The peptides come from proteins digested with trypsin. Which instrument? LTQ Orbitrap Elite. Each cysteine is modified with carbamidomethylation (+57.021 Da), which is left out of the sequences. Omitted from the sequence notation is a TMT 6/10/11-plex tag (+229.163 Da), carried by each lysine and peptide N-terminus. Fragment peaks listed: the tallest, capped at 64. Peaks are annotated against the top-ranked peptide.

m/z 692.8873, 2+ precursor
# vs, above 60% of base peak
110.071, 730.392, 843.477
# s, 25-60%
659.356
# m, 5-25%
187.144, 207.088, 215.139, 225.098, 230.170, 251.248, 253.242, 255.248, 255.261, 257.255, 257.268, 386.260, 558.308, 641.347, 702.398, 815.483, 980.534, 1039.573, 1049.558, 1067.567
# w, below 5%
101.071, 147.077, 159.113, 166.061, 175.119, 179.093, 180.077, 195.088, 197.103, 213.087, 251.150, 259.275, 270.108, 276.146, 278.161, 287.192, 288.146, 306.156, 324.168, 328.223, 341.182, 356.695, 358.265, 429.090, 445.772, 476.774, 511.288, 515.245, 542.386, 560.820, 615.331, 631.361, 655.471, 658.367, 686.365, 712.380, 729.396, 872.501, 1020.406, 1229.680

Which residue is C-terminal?
Serine (S).

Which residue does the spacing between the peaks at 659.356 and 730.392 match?
The gap equals 71.036 and corresponds to alanine (A), which has a residue mass of 71.037.

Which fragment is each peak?
110.071 (H immonium), 197.103 (int HS-CO), 207.088 (int HS-H2O), 225.098 (int HS), 230.170 (intact tag), 251.150 (int IH), 287.192 (b1), 306.156 (int HSV-H2O), 324.168 (int HSV), 358.265 (a2), 386.260 (b2), 558.308 (b4), 631.361 (b11-H2O++), 641.347 (b5-H2O), 659.356 (b5), 702.398 (a6), 712.380 (b6-H2O), 730.392 (b6), 815.483 (a7), 843.477 (b7), 980.534 (b8), 1039.573 (a9), 1049.558 (b9-H2O), 1067.567 (b9)

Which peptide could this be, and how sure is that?
  GVGDTAIHSVLS, very strong, 99%